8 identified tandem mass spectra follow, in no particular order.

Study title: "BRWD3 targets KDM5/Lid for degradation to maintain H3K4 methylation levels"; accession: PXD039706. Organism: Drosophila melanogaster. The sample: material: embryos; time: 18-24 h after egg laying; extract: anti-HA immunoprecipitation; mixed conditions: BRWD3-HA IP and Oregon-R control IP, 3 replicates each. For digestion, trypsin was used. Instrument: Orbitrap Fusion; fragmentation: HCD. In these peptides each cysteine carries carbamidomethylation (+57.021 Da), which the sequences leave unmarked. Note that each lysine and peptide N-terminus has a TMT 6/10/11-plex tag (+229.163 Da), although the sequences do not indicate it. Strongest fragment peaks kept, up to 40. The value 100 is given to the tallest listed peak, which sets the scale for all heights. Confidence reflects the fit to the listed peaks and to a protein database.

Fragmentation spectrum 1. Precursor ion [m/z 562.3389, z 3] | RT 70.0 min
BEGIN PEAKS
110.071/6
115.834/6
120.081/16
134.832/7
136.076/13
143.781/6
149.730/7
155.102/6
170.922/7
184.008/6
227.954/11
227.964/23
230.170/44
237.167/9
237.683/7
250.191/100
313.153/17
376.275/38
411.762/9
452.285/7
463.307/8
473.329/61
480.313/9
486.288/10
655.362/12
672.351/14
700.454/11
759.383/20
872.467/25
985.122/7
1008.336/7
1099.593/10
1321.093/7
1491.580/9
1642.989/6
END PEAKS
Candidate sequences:
1) QQADSLLGGLPK (confident, 99%)
Elemental formula: C69[13C]8H131N17[15N]2O22 | Backbone bonds with an ion: 8 of 11 | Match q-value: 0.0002
Interpreted peaks: 230.170: intact tag; 237.167: y2++; 376.275: y1; 473.329: y2; 486.288: b2; 672.351: b4; 700.454: y5; 759.383: b5; 872.467: b6; 1099.593: b9

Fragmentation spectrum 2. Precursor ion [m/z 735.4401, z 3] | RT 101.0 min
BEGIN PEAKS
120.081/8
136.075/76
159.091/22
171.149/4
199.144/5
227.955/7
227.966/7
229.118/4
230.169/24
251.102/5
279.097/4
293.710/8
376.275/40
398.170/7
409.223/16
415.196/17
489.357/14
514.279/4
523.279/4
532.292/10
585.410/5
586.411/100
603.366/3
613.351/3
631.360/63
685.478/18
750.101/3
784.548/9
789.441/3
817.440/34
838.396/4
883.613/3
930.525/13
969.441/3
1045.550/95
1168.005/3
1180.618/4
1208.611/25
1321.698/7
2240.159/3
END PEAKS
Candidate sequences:
1) SQSVWLDYLVVVPLK (confident, 99%)
Elemental formula: C100[13C]8H172N20[15N]2O26 | Backbone bonds with an ion: 12 of 14 | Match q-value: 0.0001
Interpreted peaks: 136.075: imm. Y; 159.091: imm. W; 171.149: internal VV-CO; 199.144: internal VV; 229.118: internal LD; 230.169: intact tag; 251.102: internal DY-CO; 279.097: internal DY; 293.710: y3++; 376.275: y1; 415.196: internal WLD; 489.357: y2; 514.279: b3-H2O; 532.292: b3; 586.411: y3; 603.366: a4; 613.351: b4-H2O; 631.360: b4; 685.478: y4; 784.548: y5; 789.441: a5; 817.440: b5; 883.613: y6; 930.525: b6; 1045.550: b7; 1180.618: a8; 1208.611: b8; 1321.698: b9

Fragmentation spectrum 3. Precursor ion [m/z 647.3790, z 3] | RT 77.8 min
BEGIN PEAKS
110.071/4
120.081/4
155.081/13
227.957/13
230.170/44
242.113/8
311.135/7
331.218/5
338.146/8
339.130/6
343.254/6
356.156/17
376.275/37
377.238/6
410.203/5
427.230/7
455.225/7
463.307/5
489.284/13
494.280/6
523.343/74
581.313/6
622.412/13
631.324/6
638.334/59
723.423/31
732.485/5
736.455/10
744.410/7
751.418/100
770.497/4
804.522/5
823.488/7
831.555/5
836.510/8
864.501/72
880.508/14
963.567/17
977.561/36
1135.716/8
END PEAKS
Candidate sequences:
1) TYSGILVPGSNVFK (confident, 99%)
Elemental formula: C85[13C]8H148N18[15N]2O24 | Backbone bonds with an ion: 13 of 13 | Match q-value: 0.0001
Interpreted peaks: 120.081: imm. F; 155.081: internal PG; 230.170: intact tag; 242.113: internal PGS; 331.218: b1; 356.156: internal PGSN; 376.275: y1; 455.225: internal PGSNV; 489.284: y7++; 494.280: b2; 523.343: y2; 581.313: b3; 622.412: y3; 638.334: b4; 723.423: a5; 736.455: y4; 751.418: b5; 823.488: y5; 836.510: a6; 864.501: b6; 880.508: y6; 963.567: b7; 977.561: y7

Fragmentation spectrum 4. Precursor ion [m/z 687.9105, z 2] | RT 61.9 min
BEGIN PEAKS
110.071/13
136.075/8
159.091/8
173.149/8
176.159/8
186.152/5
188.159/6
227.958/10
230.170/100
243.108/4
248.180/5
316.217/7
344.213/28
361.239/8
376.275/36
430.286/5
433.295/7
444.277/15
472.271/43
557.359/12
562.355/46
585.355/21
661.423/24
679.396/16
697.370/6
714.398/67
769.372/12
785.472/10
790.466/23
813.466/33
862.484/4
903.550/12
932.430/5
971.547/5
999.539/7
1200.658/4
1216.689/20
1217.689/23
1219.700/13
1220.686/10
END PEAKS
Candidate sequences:
1) NQIEVWK (confident, 99%)
Elemental formula: C58[13C]8H105N13[15N]2O16 | Backbone bonds with an ion: 6 of 6 | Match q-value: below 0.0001 | Species: Drosophila melanogaster
Interpreted peaks: 159.091: imm. W; 230.170: intact tag; 316.217: a1; 344.213: b1; 376.275: y1; 444.277: a2; 472.271: b2; 557.359: a3; 562.355: y2; 585.355: b3; 661.423: y3; 679.396: precursor-NH3++; 697.370: b4-NH3; 714.398: b4; 785.472: a5; 790.466: y4; 813.466: b5; 903.550: y5; 971.547: a6; 999.539: b6

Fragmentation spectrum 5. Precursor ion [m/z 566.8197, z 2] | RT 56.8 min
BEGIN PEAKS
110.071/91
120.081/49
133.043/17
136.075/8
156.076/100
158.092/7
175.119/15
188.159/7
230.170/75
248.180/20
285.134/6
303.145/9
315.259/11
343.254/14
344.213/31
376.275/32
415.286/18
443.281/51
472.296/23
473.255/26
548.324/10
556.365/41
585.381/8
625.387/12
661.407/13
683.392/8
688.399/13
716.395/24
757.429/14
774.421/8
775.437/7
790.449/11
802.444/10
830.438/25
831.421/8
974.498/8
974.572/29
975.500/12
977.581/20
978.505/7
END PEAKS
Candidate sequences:
1) ENPLQFR (fairly confident, 90%)
Elemental formula: C48[13C]4H82N13[15N]O14 | Backbone bonds with an ion: 4 of 6 | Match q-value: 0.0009
Interpreted peaks: 120.081: imm. F; 158.092: y1-NH3; 175.119: y1; 230.170: intact tag; 473.255: b2; 683.392: b4; 774.421: y6

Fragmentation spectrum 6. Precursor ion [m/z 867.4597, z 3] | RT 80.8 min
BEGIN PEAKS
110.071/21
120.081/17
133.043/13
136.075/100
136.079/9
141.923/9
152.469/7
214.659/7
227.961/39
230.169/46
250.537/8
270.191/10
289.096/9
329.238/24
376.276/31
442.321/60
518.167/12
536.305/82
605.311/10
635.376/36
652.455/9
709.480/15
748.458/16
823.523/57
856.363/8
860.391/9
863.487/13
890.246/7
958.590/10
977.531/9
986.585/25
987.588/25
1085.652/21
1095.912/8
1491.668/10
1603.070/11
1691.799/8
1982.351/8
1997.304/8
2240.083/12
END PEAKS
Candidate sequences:
1) VIPLGNYVYSCQNDLVCK (confident, 99%)
Elemental formula: C110[13C]8H188N26[15N]2O33S2 | Backbone bonds with an ion: 13 of 17 | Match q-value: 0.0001 | Species: Drosophila melanogaster
Interpreted peaks: 133.043: imm. C(cam); 136.075: imm. Y; 230.169: intact tag; 289.096: internal CQ; 329.238: b1; 376.276: y1; 442.321: b2; 518.167: internal CQND; 536.305: y2; 635.376: y3; 652.455: b4; 709.480: b5; 748.458: y4; 823.523: b6; 863.487: y5; 958.590: a7; 977.531: y6; 986.585: b7; 987.588: b7 isotope; 1085.652: b8

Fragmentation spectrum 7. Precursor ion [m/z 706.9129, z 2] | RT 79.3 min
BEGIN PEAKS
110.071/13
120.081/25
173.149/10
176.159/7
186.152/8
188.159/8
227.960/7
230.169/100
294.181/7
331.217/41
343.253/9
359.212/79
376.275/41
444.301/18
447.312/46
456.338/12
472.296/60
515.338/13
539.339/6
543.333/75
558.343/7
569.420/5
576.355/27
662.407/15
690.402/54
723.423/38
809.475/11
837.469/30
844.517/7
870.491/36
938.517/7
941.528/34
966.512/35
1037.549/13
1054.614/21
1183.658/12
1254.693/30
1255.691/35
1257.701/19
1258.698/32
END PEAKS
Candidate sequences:
1) ELAFFEAK (confident, 99%)
Elemental formula: C62[13C]8H107N11[15N]2O17 | Backbone bonds with an ion: 7 of 7 | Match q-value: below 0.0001 | Species: Drosophila melanogaster
Interpreted peaks: 120.081: imm. F; 230.169: intact tag; 331.217: a1; 359.212: b1; 376.275: y1; 444.301: a2; 447.312: y2; 472.296: b2; 515.338: a3; 543.333: b3; 558.343: y3-H2O; 576.355: y3; 662.407: a4; 690.402: b4; 723.423: y4; 809.475: a5; 837.469: b5; 870.491: y5; 938.517: a6; 941.528: y6; 966.512: b6; 1037.549: b7; 1054.614: y7

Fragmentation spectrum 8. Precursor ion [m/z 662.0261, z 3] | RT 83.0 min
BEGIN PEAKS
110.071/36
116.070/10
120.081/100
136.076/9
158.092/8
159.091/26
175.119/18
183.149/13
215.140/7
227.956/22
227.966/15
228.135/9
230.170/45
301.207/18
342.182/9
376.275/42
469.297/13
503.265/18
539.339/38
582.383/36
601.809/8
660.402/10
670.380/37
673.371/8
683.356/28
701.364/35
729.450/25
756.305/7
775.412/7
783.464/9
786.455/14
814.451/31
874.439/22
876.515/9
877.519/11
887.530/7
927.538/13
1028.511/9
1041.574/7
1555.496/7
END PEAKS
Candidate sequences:
1) EGSPTLLNCLMYK (confident, 99%)
Elemental formula: C82[13C]8H148N18[15N]2O25S2 | Backbone bonds with an ion: 9 of 12 | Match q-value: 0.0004
Interpreted peaks: 136.076: imm. Y; 230.170: intact tag; 376.275: y1; 503.265: b3; 539.339: y2; 670.380: y3; 673.371: a5; 683.356: b5-H2O; 701.364: b5; 783.464: y4; 786.455: a6; 814.451: b6; 927.538: b7; 1041.574: b8